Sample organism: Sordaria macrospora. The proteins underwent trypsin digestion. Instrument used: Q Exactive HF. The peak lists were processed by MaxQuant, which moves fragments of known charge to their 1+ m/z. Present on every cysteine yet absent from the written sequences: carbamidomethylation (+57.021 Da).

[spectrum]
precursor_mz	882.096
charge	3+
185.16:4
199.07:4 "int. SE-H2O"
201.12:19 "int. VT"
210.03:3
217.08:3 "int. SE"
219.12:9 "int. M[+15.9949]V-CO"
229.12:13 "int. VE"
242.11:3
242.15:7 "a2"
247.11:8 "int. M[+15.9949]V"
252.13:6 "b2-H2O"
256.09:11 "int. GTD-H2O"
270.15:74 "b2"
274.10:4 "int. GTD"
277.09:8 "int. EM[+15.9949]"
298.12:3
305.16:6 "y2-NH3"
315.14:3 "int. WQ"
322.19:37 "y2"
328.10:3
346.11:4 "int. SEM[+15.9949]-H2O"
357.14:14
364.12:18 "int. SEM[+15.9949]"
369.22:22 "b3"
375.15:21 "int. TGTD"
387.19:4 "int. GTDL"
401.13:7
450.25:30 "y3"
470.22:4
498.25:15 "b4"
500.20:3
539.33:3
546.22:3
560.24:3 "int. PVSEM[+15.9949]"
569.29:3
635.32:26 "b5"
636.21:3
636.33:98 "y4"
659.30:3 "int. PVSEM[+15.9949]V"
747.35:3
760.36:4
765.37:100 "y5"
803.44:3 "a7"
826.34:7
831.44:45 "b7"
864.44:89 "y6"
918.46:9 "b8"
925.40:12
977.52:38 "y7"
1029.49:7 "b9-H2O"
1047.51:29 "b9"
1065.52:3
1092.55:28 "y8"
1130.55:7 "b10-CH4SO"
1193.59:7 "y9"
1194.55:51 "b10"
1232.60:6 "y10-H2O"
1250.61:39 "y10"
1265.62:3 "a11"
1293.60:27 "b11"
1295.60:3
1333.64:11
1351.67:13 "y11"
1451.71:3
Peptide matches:
1. [+27.9949]-LQVEHPVSEM[+15.9949]VTGTDLVEWQFR 90%
Chemical formula: C117H178N30O38S | Calculated mass: 2643.2639 Da | Backbone bonds with an ion: 18 of 21 | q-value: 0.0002 | Protein: Uncharacterized protein (SMACR_01282, A0A8S8ZXI4) | Position in protein: 344-365 | Protein's organism: Sordaria macrospora | Order not fixed by the main ion series: L1-Q2, P6-V7, F21-R22